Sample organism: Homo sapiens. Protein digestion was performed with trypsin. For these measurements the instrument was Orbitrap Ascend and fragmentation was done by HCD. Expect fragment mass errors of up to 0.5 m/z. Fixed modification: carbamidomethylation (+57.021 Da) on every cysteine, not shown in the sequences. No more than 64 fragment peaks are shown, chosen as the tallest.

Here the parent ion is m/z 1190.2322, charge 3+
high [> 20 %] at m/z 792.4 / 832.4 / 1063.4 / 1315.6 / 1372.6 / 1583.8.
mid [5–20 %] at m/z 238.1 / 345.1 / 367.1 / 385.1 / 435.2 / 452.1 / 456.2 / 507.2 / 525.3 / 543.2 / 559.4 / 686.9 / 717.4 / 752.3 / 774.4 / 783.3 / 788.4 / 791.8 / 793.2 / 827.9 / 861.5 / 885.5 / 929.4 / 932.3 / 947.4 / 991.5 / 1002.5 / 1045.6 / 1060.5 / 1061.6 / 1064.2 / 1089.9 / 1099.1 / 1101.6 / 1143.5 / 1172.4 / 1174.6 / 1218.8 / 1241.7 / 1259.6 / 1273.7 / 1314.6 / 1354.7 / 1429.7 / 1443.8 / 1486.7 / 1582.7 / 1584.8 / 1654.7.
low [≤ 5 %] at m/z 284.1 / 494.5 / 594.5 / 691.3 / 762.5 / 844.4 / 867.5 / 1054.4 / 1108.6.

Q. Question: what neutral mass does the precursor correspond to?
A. Multiplying (m/z − 1.00728) by 3 gives a neutral mass of 3567.675 Da.

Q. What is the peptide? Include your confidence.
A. LASPSGSTSSGLEVVAPEGTSAPGGGPGTLDDSATICR[Label:13C(6)15N(4)] [98%]

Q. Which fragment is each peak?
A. [(345.1, "y2"), (559.4, "y4"), (717.4, "y6"), (832.4, "y7"), (947.4, "y8"), (1060.5, "y9"), (1315.6, "y12"), (1372.6, "y13"), (1429.7, "y14"), (1486.7, "y15"), (1583.8, "y16"), (792.4, "y16^2"), (1654.7, "y17"), (827.9, "y17^2"), (1063.4, "y22^2"), (456.2, "b5"), (788.4, "b9"), (932.3, "b11"), (1045.6, "b12"), (1174.6, "b13"), (1273.7, "b14"), (1443.8, "b16"), (929.4, "y8-H2O"), (1143.5, "y10-H2O"), (1099.1, "y23^2 or b25^2"), (1584.8, "y16 13C")]

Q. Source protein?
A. Transcription intermediary factor 1-beta (TRIM28, Q13263), residues 592 to 629.

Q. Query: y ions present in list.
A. y2, y4, y6, y7, y8, y9, y12, y13, y14, y15, y16, y17 and y22.

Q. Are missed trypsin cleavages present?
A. Zero.